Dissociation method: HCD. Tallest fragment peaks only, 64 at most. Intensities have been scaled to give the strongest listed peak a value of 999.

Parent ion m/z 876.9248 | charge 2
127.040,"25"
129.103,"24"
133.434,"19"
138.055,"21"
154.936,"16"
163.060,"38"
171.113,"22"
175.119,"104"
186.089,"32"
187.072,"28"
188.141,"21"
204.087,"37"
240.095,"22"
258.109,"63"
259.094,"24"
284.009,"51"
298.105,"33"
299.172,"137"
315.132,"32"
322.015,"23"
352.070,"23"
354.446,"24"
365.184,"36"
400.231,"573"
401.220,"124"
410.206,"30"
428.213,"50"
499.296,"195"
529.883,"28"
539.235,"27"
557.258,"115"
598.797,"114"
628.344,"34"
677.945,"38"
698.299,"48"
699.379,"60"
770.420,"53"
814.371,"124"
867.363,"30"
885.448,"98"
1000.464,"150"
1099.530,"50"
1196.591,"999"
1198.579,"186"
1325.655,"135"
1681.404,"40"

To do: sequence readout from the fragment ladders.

Charge 2+ and m/z 876.9248 put the neutral mass of the precursor at 1751.835 Da.

From the C-terminus, the y series, with water plus one proton (19.018) as its origin:
y1 175.119: +156.101 = R
y3 400.231: +225.112 = a gap that may be P + Q (this step gives no order)
y4 499.296: +99.065 = V
y5 628.344: +129.048 = E
y6 699.379: +71.035 = A
y7 770.420: +71.041 = A
y8 885.448: +115.028 = D
y9 1000.464: +115.016 = D
y10 1099.530: +99.066 = V
y11 1196.591: +97.061 = P
The last y ion falls 556.25 short of MH+, which corresponds to a gap, not read here

The b series goes from the N-terminus, and its starting value is a proton (1.007):
b2 171.113: +170.106 = a gap that may be A + V, or G + L/I (this step gives no order)
b3 299.172: +128.059 = Q
b4 428.213: +129.041 = E
b5 557.258: +129.045 = tentatively E

So far the sequence reads {170.106}QE{129.045}PVDDAAEV{225.112}R, with masses in place of the unread parts.

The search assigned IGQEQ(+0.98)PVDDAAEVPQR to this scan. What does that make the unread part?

170.106 Da is IG, whose residues add up to 170.106.
129.045 Da is Q(+0.98), whose residues add up to 129.043.
225.112 Da is PQ, whose residues add up to 225.111.
Calculated mass 1751.833 Da; observed 1751.835 Da.

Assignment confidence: 0.99
Fragment assignments: 171.113 [b2], 175.119 [y1], 186.089 [int(GQ)], 187.072 [int(DA)], 258.109 [int(QE)], 259.094 [int(EQ(+0.98))], 299.172 [b3], 315.132 [int(GQE)], 400.231 [y3], 410.206 [b4-H2O], 428.213 [b4], 499.296 [y4], 557.258 [b5], 598.797 [y11++], 628.344 [y5], 699.379 [y6], 770.420 [y7], 885.448 [y8], 1000.464 [y9], 1099.530 [y10], 1196.591 [y11], 1325.655 [y12]